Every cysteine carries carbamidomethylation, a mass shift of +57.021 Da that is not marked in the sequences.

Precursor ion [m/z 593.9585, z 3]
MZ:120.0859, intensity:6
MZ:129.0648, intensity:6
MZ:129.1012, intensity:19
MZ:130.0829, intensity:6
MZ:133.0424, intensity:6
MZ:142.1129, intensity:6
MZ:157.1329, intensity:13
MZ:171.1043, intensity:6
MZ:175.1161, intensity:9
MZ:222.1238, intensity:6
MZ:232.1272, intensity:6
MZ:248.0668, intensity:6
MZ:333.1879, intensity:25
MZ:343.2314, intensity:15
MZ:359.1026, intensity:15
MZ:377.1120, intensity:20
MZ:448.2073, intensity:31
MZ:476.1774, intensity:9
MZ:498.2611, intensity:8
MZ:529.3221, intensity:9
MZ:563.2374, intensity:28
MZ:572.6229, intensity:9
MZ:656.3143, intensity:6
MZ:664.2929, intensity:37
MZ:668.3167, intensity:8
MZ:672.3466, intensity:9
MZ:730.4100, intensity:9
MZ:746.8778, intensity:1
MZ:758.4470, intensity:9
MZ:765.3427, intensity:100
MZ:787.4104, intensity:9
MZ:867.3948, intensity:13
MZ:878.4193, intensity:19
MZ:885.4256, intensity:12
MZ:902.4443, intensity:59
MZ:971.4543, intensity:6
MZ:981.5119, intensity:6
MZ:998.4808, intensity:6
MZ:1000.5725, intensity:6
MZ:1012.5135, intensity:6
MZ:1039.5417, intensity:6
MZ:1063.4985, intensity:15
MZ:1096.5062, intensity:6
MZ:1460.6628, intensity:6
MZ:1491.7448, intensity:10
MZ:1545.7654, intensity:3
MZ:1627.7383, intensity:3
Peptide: CSEVKLNAITTDDTGR 0.99
Modified residues: only the fixed ones
Calculated monoisotopic mass: 1778.8469 Da
Matched intensity: 62%
Backbone bonds with an ion: 11 of 15
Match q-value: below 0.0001
Neutral mass: 1778.854 Da
Ion assignments: 133.0424 is a1 | 175.1161 is y1 | 248.0668 is b2 | 333.1879 is y3 | 359.1026 is b3-H2O | 377.1120 is b3 | 448.2073 is y4 | 476.1774 is b4 | 563.2374 is y5 | 664.2929 is y6 | 765.3427 is y7 | 878.4193 is y8 | 885.4256 is b8-NH3 | 902.4443 is b8 | 998.4808 is b9-NH3 | 1063.4985 is y10

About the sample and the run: Organism(s): Cyprinus carpio. The study examines how common carp skin mucus proteins change after exposure to the ciliate parasite Ichthyophthirius multifiliis. Fish were exposed by cohabitation with naturally infected gourami, and their skin mucus was sampled at 1 and 9 days post-exposure, alongside non-exposed controls (3 fish per group). Sample conditions: material: skin mucus; treatment: Ichthyophthirius multifiliis exposure by cohabitation; time: 1 day post-exposure; group: exposed 1 day. The protease here was trypsin. The instrument was TripleTOF 5600.